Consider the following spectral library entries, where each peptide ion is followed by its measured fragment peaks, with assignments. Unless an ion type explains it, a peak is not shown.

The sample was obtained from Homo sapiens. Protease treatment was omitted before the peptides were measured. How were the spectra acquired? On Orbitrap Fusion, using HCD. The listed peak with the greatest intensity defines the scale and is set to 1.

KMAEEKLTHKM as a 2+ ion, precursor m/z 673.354
mz = 101.107 I = 0.12 id = a1
mz = 104.053 I = 0.07 id = imm. M
mz = 110.071 I = 0.32 id = imm. H
mz = 239.113 I = 0.39 id = internal-TH
mz = 260.142 I = 0.20 id = b2
mz = 266.161 I = 0.40 id = internal-HK
mz = 278.153 I = 0.47 id = y2
mz = 331.179 I = 0.10 id = b3
mz = 415.212 I = 0.18 id = y3
mz = 480.289 I = 0.18 id = internal-KLTH
mz = 534.780 I = 0.27 id = b9^2+
mz = 543.785 I = 0.19 id = y9^2+
mz = 598.827 I = 1.00 id = b10^2+
mz = 609.304 I = 0.29 id = y10^2+
mz = 629.338 I = 0.13 id = y5
mz = 664.845 I = 0.28 id = precursor-NH3^2+
mz = 717.355 I = 0.15 id = b6
mz = 1050.537 I = 0.15 id = b9-H2O
mz = 1068.550 I = 0.55 id = b9
mz = 1086.558 I = 0.43 id = y9
mz = 1217.606 I = 0.28 id = y10
Confidence in the match: high

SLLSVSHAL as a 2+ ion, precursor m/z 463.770
mz = 86.096 I = 0.60 id = imm. L/I
mz = 110.071 I = 0.22 id = imm. H
mz = 132.102 I = 0.03 id = y1
mz = 159.113 I = 0.02 id = internal-SV-CO
mz = 173.128 I = 1.00 id = a2
mz = 181.108 I = 0.03 id = internal-HA-CO
mz = 183.113 I = 0.01 id = b2-H2O
mz = 187.107 I = 0.02 id = internal-SV
mz = 197.103 I = 0.04 id = internal-SH-CO
mz = 199.181 I = 0.06 id = internal-LL-CO
mz = 201.123 I = 0.51 id = b2
mz = 203.139 I = 0.01 id = y2
mz = 207.088 I = 0.02 id = internal-SH-H2O
mz = 209.103 I = 0.07 id = internal-HA
mz = 225.098 I = 0.13 id = internal-SH
mz = 227.175 I = 0.03 id = internal-LL
mz = 278.125 I = 0.02 id = internal-SHA-H2O
mz = 296.135 I = 0.06 id = internal-SHA
mz = 306.156 I = 0.01 id = internal-VSH-H2O
mz = 314.208 I = 0.12 id = b3
mz = 324.167 I = 0.02 id = internal-VSH
mz = 340.198 I = 0.10 id = y3
mz = 354.704 I = 0.01 id = y7-H2O^2+
mz = 363.711 I = 0.13 id = y7^2+
mz = 383.229 I = 0.01 id = b4-H2O
mz = 395.204 I = 0.02 id = internal-VSHA
mz = 401.240 I = 0.03 id = b4
mz = 409.220 I = 0.01 id = y4-H2O
mz = 411.199 I = 0.05 id = internal-SVSH
mz = 427.230 I = 0.13 id = y4
mz = 454.764 I = 0.05 id = precursor-H2O^2+
mz = 482.297 I = 0.02 id = b5-H2O
mz = 526.299 I = 0.11 id = y5
mz = 595.320 I = 0.09 id = y6-H2O
mz = 613.330 I = 0.47 id = y6
mz = 708.403 I = 0.03 id = y7-H2O
mz = 724.396 I = 0.01 id = b7
mz = 726.414 I = 0.59 id = y7
mz = 795.434 I = 0.02 id = b8
Confidence in the match: high

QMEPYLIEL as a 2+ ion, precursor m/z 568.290
mz = 84.044 I = 0.16 id = imm. E-H2O
mz = 86.096 I = 1.00 id = imm. L/I
mz = 101.071 I = 0.04 id = a1
mz = 102.055 I = 0.14 id = imm. E
mz = 132.102 I = 0.33 id = y1
mz = 136.076 I = 0.17 id = imm. Y
mz = 199.180 I = 0.03 id = internal-LI-CO
mz = 227.103 I = 0.04 id = internal-EP
mz = 227.175 I = 0.03 id = internal-LI
mz = 233.129 I = 0.14 id = internal-PY-CO
mz = 242.096 I = 0.03 id = b2-H2O
mz = 243.080 I = 0.03 id = b2-NH3
mz = 243.134 I = 0.63 id = y2-H2O
mz = 260.106 I = 0.04 id = b2
mz = 261.124 I = 0.12 id = internal-PY
mz = 261.145 I = 0.18 id = y2
mz = 371.138 I = 0.04 id = b3-H2O
mz = 374.208 I = 0.08 id = internal-PYL
mz = 374.230 I = 0.04 id = y3
mz = 389.149 I = 0.08 id = b3
mz = 616.335 I = 0.03 id = internal-PYLIE
mz = 631.254 I = 0.04 id = b5-H2O
mz = 649.265 I = 0.08 id = b5
mz = 744.337 I = 0.06 id = b6-H2O
mz = 762.349 I = 0.42 id = b6
mz = 847.434 I = 0.04 id = a7
mz = 857.426 I = 0.04 id = b7-H2O
mz = 875.434 I = 0.46 id = b7
mz = 1004.478 I = 0.20 id = b8
Confidence in the match: high

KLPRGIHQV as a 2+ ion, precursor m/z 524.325
mz = 84.044 I = 0.14 id = imm. Q-NH3
mz = 84.080 I = 1.00 id = imm. K-NH3
mz = 86.096 I = 0.25 id = imm. L/I
mz = 101.071 I = 0.10 id = imm. Q
mz = 101.107 I = 0.06 id = a1
mz = 110.071 I = 0.30 id = imm. H
mz = 118.086 I = 0.04 id = y1
mz = 224.176 I = 0.07 id = b2-H2O
mz = 225.159 I = 0.03 id = b2-NH3
mz = 228.134 I = 0.23 id = y2-H2O
mz = 229.118 I = 0.14 id = y2-NH3
mz = 240.134 I = 0.04 id = y4-NH3^2+
mz = 242.187 I = 0.07 id = b2
mz = 246.145 I = 0.05 id = y2
mz = 383.204 I = 0.05 id = y3
mz = 395.222 I = 0.02 id = y7-NH3^2+
mz = 401.757 I = 0.07 id = b7^2+
mz = 403.736 I = 0.08 id = y7^2+
mz = 424.267 I = 0.04 id = internal-LPRG
mz = 456.780 I = 0.02 id = b8-H2O^2+
mz = 457.274 I = 0.03 id = b8-NH3^2+
mz = 460.277 I = 0.03 id = y8^2+
mz = 465.786 I = 0.17 id = b8^2+
mz = 515.319 I = 0.03 id = precursor-H2O^2+
mz = 515.815 I = 0.17 id = precursor-NH3^2+
mz = 637.453 I = 0.12 id = a6
mz = 665.448 I = 0.05 id = b6
mz = 689.386 I = 0.10 id = internal-PRGIHQ
mz = 774.511 I = 0.13 id = a7
mz = 785.472 I = 0.02 id = b7-NH3
mz = 789.441 I = 0.08 id = y7-NH3
mz = 802.506 I = 0.34 id = b7
mz = 806.465 I = 0.49 id = y7
mz = 919.549 I = 0.06 id = y8
Confidence in the match: high

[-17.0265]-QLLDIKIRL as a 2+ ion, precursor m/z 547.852
mz = 84.045 I = 0.05 id = a1
mz = 84.081 I = 0.18 id = imm. K-NH3
mz = 86.097 I = 1.00 id = imm. L/I
mz = 101.071 I = 0.02 id = imm. Q
mz = 132.103 I = 0.11 id = y1
mz = 197.130 I = 0.13 id = a2
mz = 201.125 I = 0.11 id = internal-LD-CO
mz = 225.125 I = 0.04 id = b2
mz = 229.120 I = 0.12 id = internal-LD
mz = 242.188 I = 0.03 id = internal-IK
mz = 271.179 I = 0.03 id = y2-NH3
mz = 288.205 I = 0.14 id = y2
mz = 310.215 I = 0.03 id = a3
mz = 321.740 I = 0.14 id = y5^2+
mz = 338.211 I = 0.09 id = b3
mz = 379.253 I = 0.09 id = y6^2+
mz = 401.291 I = 0.21 id = y3
mz = 425.242 I = 0.02 id = a4
mz = 435.796 I = 0.08 id = y7^2+
mz = 453.238 I = 0.15 id = b4
mz = 482.308 I = 0.04 id = b8^2+
mz = 512.361 I = 0.04 id = y4-NH3
mz = 529.387 I = 0.54 id = y4
mz = 538.851 I = 0.02 id = precursor-H2O^2+
mz = 625.444 I = 0.02 id = y5-NH3
mz = 642.471 I = 0.35 id = y5
mz = 739.490 I = 0.03 id = y6-H2O
mz = 740.473 I = 0.04 id = y6-NH3
mz = 757.499 I = 0.32 id = y6
mz = 870.585 I = 0.03 id = y7
Confidence in the match: high

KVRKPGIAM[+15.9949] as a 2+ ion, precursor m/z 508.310
mz = 84.080 I = 0.60 id = imm. K-NH3
mz = 86.096 I = 0.16 id = imm. L/I
mz = 166.053 I = 0.31 id = y1
mz = 173.092 I = 0.18 id = y2-CH4SO
mz = 237.090 I = 0.21 id = y2
mz = 384.271 I = 0.13 id = b3
mz = 425.785 I = 0.44 id = b8^2+
mz = 476.308 I = 1.00 id = precursor-CH4SO^2+
mz = 499.302 I = 0.16 id = precursor-H2O^2+
mz = 512.367 I = 0.19 id = b4
mz = 666.443 I = 0.15 id = b6
mz = 751.531 I = 0.25 id = a7
mz = 779.524 I = 0.24 id = b7
Confidence in the match: high